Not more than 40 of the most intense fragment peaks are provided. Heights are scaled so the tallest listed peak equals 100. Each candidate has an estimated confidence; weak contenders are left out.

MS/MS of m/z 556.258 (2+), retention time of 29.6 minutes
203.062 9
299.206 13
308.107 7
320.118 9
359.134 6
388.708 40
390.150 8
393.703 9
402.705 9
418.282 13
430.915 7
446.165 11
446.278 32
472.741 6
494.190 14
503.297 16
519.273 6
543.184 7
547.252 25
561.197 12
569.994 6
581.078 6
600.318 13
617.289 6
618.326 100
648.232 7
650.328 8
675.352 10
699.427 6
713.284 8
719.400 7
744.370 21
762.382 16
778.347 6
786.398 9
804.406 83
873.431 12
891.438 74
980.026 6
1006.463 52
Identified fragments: 308.107 y3+ +SDS, 494.190 y4+ +W, 299.206 b3+ +KGI, 446.278 b4+ +F, 503.297 b5+ +G, 618.326 b6+ +D, 804.406 b7+ +W, 402.705 b7++, 891.438 b8+ +S, 1006.463 b9+ +D, 648.232 y6-H2O+, 600.318 b6-H2O+, 786.398 b7-H2O+, 393.703 b7-H2O++, 873.431 b8-H2O+, 418.282 a4+, 547.252 prec-H2O++, 359.134 int GDW, 446.165 int GDWS
Possible sequences:
#1 KGIFGDWSDS	secure
Theoretical neutral mass: 1110.4982 Da | Intensity explained: 71% | Backbone bonds with an ion: 7 of 9 | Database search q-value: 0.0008 | Protein match: Syncollin (Sycn, Q8VCK7) | Taxon: Mus musculus | Observed mass: 1110.501 Da

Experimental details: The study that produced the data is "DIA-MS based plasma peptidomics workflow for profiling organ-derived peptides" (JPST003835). The sample analysed here came from Mus musculus. The sample: material: pancreas; extract: endogenous peptide extract. Digestion protocol: none (no protease). Mass spectrometer used: timsTOF HT.